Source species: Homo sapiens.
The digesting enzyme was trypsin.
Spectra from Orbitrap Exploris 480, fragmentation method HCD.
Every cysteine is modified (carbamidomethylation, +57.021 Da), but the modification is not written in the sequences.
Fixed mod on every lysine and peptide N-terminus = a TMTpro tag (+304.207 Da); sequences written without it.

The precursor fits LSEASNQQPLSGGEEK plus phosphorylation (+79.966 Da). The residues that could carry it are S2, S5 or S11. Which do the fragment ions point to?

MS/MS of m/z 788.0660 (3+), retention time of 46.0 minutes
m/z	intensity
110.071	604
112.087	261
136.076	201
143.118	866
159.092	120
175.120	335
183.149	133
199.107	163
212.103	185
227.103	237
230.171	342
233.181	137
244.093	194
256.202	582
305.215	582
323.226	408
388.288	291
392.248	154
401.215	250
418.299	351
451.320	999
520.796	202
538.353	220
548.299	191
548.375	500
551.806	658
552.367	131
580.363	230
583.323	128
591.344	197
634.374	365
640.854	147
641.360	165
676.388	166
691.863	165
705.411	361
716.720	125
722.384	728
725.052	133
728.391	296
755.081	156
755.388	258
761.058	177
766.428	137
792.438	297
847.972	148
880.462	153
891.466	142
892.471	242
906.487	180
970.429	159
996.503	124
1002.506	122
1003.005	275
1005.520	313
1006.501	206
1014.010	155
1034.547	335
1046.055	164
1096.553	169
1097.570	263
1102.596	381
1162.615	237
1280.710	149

With the modification on S11 there is a fit to b5 at 792.438, b6 at 906.487 and b7 at 1034.547; with it on S5 there is not. With the modification on S11 there is a fit to b3 at 634.374, b4 at 705.411 and b7 at 1034.547; with it on S2 there is not. The site turns out to be S11: LSEASNQQPLS[Phospho]GGEEK.

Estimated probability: 99%
Labelled peaks: 451.320 [y1] | 580.363 [y2] | 766.428 [y4] | 418.299 [b1] | 634.374 [b3] | 705.411 [b4] | 792.438 [b5] | 906.487 [b6] | 1034.547 [b7] | 892.471 [y6-H3PO4] | 551.806 [y8-H3PO4²⁺] | 244.093 [int GGE] | 305.215 [cleaved tag]